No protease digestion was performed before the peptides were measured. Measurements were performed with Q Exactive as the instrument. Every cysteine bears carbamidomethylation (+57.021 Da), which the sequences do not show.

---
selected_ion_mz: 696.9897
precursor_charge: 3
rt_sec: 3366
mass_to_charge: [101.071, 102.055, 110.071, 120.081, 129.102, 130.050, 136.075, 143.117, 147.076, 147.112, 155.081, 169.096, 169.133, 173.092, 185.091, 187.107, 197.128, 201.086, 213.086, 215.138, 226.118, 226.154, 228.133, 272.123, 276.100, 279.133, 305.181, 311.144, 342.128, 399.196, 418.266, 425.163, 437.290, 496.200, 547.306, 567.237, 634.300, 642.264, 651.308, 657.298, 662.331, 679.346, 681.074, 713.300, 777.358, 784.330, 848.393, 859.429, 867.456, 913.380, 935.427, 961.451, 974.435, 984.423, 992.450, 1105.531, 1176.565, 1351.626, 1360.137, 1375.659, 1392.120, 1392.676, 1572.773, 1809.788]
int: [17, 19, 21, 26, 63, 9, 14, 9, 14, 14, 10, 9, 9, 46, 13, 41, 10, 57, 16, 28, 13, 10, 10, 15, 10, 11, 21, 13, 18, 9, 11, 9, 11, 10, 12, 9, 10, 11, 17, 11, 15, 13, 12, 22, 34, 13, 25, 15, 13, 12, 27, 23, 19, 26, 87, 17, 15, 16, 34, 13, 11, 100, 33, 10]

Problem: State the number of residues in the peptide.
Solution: Residue count: 21.

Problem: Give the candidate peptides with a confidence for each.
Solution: AEAPDETAQALGSADDELSAK
Conf.: 0.99

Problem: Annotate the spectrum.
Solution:
imm Q: 101.07
imm E: 102.06
y1-H2O: 129.10
y1: 147.11
a2: 173.09
b2: 201.09
b3: 272.12
y3: 305.18
int PDE: 342.13
y4: 418.27
y5: 547.31
y6: 662.33
y7: 777.36
y8: 848.39
b9: 913.38
y9: 935.43
y10-H2O: 974.44
b10: 984.42
y10: 992.45
y11: 1105.53
y12: 1176.57
y14: 1375.66

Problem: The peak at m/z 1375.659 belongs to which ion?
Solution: The signal at m/z 1375.659 corresponds to y14, namely the last 14 residues (AQALGSADDELSAK), charge 1+.

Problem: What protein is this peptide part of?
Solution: EF-hand domain-containing protein D2 (Efhd2, Q9D8Y0), residues 38 to 58.

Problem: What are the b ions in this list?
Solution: b2, b3, b9 and b10.